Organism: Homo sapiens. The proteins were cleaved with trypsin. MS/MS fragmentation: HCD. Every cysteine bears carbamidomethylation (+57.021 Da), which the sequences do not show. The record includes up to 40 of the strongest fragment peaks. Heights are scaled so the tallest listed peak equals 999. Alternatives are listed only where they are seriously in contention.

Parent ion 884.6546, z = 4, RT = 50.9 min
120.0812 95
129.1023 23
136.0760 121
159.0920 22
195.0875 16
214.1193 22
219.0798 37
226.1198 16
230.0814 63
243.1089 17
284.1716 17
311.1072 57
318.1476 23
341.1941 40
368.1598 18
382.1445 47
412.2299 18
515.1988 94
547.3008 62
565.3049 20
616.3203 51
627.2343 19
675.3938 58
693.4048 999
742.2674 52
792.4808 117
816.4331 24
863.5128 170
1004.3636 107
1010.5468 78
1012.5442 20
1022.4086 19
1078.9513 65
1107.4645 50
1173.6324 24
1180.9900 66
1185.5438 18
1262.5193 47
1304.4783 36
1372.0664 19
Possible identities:
* Q[Deamidated]DREDDFDWNPADRDNAIGFYMAVPALAGHK, 0.25
* QDREDDFDWNPADRDN[Deamidated]AIGFYMAVPALAGHK, 0.20
* QDREDDFDWN[Deamidated]PADRDNAIGFYMAVPALAGHK, 0.15
Peak identities, taking the likeliest candidate:
  693.4048 y7
  863.5128 y9
  136.0760 immonium Y
  792.4808 y8
  1004.3636 b8-H2O
  120.0812 immonium F
  1180.9900 b20-H2O++
  1078.9513 b18-H2O++
  547.3008 internal PALAGH
  742.2674 b6-H2O
  1107.4645 b19-H2O++
  1262.5193 b21-H2O++
  341.1941 y3
  1304.4783 b10-H2O
  129.1023 y1-H2O
  159.0920 immonium W
  1022.4086 b17-H2O++
  627.2343 b5-H2O
  368.1598 internal GFY
  412.2299 y4
  284.1716 y2
  195.0875 internal GH